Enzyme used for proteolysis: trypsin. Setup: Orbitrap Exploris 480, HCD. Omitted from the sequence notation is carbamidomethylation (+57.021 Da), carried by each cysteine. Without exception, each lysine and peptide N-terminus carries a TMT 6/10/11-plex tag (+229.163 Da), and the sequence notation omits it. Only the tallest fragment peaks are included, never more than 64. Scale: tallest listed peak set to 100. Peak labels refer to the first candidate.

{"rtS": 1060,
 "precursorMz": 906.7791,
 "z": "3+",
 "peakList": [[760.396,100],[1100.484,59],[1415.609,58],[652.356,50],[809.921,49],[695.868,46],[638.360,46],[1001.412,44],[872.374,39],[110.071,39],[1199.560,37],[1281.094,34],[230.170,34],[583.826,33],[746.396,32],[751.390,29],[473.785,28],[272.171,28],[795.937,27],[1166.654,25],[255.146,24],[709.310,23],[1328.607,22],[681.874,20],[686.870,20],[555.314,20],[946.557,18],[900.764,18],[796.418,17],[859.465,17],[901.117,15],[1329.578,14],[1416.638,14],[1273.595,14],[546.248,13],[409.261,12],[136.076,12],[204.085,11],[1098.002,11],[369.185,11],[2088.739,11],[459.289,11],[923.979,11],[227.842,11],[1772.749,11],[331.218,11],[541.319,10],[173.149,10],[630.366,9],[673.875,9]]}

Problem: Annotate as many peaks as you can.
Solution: b9²⁺ (760.40), y8 (1100.48), y11 (1415.61), b7²⁺ (652.36), b10²⁺ (809.92), b8²⁺ (695.87), y7 (1001.41), y6 (872.37), imm H (110.07), y9 (1199.56), intact tag (230.17), b6²⁺ (583.83), b9-H2O²⁺ (751.39), b4²⁺ (473.79), y2 (272.17), b6 (1166.65), y2-NH3 (255.15), y5 (709.31), y10 (1328.61), b8-H2O²⁺ (686.87), b5²⁺ (555.31), b4 (946.56), parent-H2O³⁺ (900.76), b11²⁺ (859.47), parent-NH3³⁺ (901.12), y4 (546.25), b3²⁺ (409.26), imm Y (136.08), y3-NH3 (369.19), b12²⁺ (923.98), y14 (1772.75), b1 (331.22)

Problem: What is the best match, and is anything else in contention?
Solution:
* TKEEYGHSEVVEYYCNPR	99%

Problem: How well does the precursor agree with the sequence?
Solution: That is an error of -0.2 ppm, since the calculated m/z is 906.7793.

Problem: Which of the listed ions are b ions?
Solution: b1, b3, b4, b5, b6, b7, b8, b9, b10, b11 and b12.